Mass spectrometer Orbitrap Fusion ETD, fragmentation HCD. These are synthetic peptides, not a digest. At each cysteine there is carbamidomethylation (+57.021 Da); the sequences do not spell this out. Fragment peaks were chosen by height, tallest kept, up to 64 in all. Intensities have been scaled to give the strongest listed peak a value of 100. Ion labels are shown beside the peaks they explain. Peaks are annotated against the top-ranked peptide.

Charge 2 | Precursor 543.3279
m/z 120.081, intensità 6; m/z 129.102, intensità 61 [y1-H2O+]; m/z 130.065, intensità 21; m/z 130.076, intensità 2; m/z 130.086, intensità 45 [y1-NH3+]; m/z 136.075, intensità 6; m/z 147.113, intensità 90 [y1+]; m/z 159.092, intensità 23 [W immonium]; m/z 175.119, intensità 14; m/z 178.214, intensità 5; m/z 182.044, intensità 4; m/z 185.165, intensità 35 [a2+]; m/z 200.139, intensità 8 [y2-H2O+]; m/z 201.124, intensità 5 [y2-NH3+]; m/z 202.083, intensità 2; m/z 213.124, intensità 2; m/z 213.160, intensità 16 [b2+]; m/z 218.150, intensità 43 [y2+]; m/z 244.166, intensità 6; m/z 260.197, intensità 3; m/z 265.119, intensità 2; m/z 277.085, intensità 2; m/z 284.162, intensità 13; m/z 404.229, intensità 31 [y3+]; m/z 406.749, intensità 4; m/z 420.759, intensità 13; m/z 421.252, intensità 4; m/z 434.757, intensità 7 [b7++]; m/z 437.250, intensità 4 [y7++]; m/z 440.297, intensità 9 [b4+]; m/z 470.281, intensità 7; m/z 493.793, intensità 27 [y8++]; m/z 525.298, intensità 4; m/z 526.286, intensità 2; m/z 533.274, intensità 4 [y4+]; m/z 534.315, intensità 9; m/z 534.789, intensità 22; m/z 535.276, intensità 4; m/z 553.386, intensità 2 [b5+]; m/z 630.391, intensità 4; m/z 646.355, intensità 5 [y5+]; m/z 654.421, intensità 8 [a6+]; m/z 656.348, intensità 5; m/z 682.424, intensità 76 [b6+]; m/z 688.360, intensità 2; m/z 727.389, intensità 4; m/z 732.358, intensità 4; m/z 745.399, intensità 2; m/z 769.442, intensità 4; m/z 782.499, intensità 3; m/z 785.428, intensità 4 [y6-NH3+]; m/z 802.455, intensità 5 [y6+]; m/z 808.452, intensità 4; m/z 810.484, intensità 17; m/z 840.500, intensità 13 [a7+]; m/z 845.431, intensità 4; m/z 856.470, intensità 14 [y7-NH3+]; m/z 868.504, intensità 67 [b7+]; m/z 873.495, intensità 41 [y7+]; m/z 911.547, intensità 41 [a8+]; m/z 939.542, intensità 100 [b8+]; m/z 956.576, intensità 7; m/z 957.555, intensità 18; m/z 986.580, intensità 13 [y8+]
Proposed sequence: VLARLEWAK
Reliability: high
Monoisotopic mass: 1084.6393 Da; Intensity explained: 77%; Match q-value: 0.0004; Neutral mass: 1084.641 Da